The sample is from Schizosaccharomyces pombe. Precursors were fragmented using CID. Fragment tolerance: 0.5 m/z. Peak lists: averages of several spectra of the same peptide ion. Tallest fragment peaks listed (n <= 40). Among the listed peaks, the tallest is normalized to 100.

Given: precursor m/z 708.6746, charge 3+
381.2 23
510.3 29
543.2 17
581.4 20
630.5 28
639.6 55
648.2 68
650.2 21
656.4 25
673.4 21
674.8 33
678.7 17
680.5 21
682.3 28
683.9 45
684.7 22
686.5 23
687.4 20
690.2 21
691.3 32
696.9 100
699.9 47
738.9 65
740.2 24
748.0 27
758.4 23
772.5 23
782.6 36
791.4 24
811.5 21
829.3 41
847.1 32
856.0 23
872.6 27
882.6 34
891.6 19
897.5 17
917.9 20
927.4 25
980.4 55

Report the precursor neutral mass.
Applying (m/z − 1.00728) × 3 yields 2123.002 Da.

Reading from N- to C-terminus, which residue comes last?
That is lysine (K).

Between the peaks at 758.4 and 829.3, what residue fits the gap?
The spacing comes out at 70.9. That corresponds to alanine (A), residue mass 71.0.

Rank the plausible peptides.
1. ASIAAESGAAPATESQTAESFK	0.99

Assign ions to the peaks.
381.2 y(3) | 510.3 y(4) | 543.2 b(6) | 581.4 y(5) | 630.5 b(7) | 648.2 y(12)^2+ | 682.3 y(6) | 683.9 y(13)^2+ | 748.0 y(15)^2+ | 758.4 b(9) | 772.5 b(17)^2+ | 791.4 y(16)^2+ | 811.5 b(10)-H2O | 829.3 b(10) | 856.0 y(17)^2+ | 872.6 b(19)^2+ | 891.6 y(18)^2+ | 897.5 y(8) | 927.4 y(19)^2+ | 980.4 b(21)-H2O^2+

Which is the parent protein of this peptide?
Tyrosine--tRNA ligase, cytoplasmic (tys1, O14055), residues 374 to 395.